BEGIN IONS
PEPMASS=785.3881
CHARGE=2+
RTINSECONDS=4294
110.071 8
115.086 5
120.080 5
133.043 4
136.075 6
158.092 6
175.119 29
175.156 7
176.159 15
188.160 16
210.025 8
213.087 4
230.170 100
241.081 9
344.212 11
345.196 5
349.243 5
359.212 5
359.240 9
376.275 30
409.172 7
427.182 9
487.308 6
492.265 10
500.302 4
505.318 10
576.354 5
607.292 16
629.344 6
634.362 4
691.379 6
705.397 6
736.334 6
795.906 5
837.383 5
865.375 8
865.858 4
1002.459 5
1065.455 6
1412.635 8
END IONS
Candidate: [TMT6plex]-FDDEEAEEK[TMT6plex]
Conf.: 0.99
Close rivals: n/a
PTMs: a TMT 6/10/11-plex tag on the N-terminus and a TMT 6/10/11-plex tag on K9
Intensity explained: 51%
Backbone bonds with an ion: 7 of 8
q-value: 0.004
From protein: Nucleophosmin (NPM1, P06748)
Precursor neutral mass: 1568.762 Da
Fragment annotation: 120.080 F immonium | 230.170 cleaved tag | 349.243 a1 | 376.275 y1 | 487.308 y2-H2O | 492.265 b2 | 505.318 y2 | 607.292 b3 | 634.362 y3 | 705.397 y4 | 736.334 b4 | 837.383 a5 | 865.375 b5 | 1065.455 b7

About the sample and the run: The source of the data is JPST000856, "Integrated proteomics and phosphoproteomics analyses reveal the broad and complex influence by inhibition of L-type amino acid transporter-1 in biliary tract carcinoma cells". Species of origin: Homo sapiens. Sample conditions: strain: KKU-213; material: biliary tract cancer cells; extract: whole proteome. Proteins were cut into peptides with trypsin. Data acquired on Q Exactive.